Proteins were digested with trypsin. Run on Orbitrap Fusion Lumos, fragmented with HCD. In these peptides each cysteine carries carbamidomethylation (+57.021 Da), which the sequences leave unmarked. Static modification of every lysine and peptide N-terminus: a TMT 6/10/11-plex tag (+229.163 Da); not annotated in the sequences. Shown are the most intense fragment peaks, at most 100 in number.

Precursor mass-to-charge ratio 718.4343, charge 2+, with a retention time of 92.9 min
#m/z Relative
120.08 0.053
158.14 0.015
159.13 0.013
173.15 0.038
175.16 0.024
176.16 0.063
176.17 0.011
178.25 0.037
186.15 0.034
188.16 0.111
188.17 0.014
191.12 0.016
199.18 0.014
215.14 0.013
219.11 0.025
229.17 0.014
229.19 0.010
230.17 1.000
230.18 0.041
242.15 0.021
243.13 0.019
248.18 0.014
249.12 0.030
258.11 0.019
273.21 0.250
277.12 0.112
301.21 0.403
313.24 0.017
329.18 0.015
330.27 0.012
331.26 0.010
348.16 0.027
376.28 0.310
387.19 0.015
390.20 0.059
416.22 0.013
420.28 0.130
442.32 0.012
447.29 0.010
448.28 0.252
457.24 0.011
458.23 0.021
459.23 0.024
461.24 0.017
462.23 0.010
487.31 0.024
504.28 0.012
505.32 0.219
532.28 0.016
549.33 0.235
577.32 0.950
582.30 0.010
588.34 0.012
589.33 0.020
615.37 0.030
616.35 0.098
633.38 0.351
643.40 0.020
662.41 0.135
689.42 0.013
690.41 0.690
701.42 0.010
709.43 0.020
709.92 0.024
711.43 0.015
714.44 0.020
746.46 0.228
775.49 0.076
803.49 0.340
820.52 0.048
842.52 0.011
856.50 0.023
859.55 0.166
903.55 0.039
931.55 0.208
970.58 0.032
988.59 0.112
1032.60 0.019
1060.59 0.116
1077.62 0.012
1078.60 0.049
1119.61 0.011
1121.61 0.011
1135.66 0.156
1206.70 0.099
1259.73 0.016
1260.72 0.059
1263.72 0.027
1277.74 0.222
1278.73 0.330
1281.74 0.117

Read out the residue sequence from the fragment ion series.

Precursor m/z 718.4343, charge 2+, neutral mass 1434.854 Da.

y ladder as read from the C-terminus, with water plus a proton (19.018) as the base:
y1 376.28: +357.26 = K(+229.16)
y2 505.32: +129.04 = E
y3 633.38: +128.06 = Q
y4 746.46: +113.08 = L/I
y5 859.55: +113.09 = L/I
y6 988.59: +129.04 = E
y7 1135.66: +147.07 = F
How far from the last y ion to MH+? 300.20 = A with the terminal +229.16

b series, read from the N-terminus, beginning at a proton (1.007):
b1 301.21: +300.20 = A with the terminal +229.16
b2 448.28: +147.07 = F
b3 577.32: +129.04 = E
b4 690.41: +113.09 = L/I
b5 803.49: +113.08 = L/I
b6 931.55: +128.06 = Q
b7 1060.59: +129.04 = E
Whole peptide (MH+, less water) minus the last b ion: 357.26 = K(+229.16)

The matched peptide reads AFELIQEK and has a calculated mass of 1434.849 Da. Telling L from I takes more than these masses.

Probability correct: 99%
Annotation: 230.17: tag ion | 577.32: b3 | 690.41: b4 | 301.21: b1 | 633.38: y3 | 803.49: b5 | 376.28: y1 | 448.28: b2 | 273.21: a1 | 549.33: a3 | 746.46: y4 | 505.32: y2 | 931.55: b6 | 859.55: y5 | 1135.66: y7 | 662.41: a4 | 420.28: a2 | 1060.59: b7 | 277.12: int. FE | 988.59: y6 | 616.35: y3-17 | 775.49: a5 | 390.20: int. FEL | 120.08: imm F | 903.55: a6 | 970.58: y6-18 | 249.12: int. FE-28 | 615.37: y3-18 | 487.31: y2-18 | 709.92: precursor-17(2+) | 242.15: int. IQ | 709.43: precursor-18(2+) | 243.13: int. EL | 1032.60: a7 | 258.11: int. QE | 215.14: int. EL-28 | 842.52: y5-17